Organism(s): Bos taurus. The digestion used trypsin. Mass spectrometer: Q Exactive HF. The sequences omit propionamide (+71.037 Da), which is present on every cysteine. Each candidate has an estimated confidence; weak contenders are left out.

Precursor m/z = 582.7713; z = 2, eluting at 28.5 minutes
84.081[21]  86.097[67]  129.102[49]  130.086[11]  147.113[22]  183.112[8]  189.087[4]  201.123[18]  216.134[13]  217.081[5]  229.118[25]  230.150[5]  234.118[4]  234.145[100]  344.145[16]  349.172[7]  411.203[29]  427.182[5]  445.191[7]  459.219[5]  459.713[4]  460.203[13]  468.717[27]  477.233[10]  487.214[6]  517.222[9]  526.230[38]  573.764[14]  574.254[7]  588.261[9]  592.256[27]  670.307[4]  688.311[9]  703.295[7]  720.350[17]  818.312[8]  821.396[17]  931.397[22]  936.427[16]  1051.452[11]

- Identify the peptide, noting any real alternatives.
  LDDTKDQDSK
Match probability: 99%
Other contenders: none found

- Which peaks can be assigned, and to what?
  147.113 y1, 234.145 y2, 349.172 y3, 477.233 y4, 592.256 y5, 720.350 y6, 821.396 y7, 411.203 y7^2+, 936.427 y8, 468.717 y8^2+, 1051.452 y9, 526.230 y9^2+, 229.118 b2, 344.145 b3, 445.191 b4, 688.311 b6, 931.397 b8, 129.102 y1-H2O, 130.086 y1-NH3, 216.134 y2-H2O, 459.219 y4-H2O, 460.203 y4-NH3, 459.713 y8-H2O^2+, 517.222 y9-H2O^2+, 427.182 b4-H2O, 670.307 b6-H2O, 201.123 a2, 573.764 p-H2O^2+, 574.254 p-NH3^2+, 189.087 int(DT-CO), 217.081 int(DT), 230.150 int(TK), 487.214 int(KDQD), 84.081 Imm-K-NH3, 86.097 Imm-L/I

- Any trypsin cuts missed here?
  The number of missed sites is 1: after K5.

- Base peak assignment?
  The signal at m/z 234.145 corresponds to y2, namely the last 2 residues (SK), charge 1+.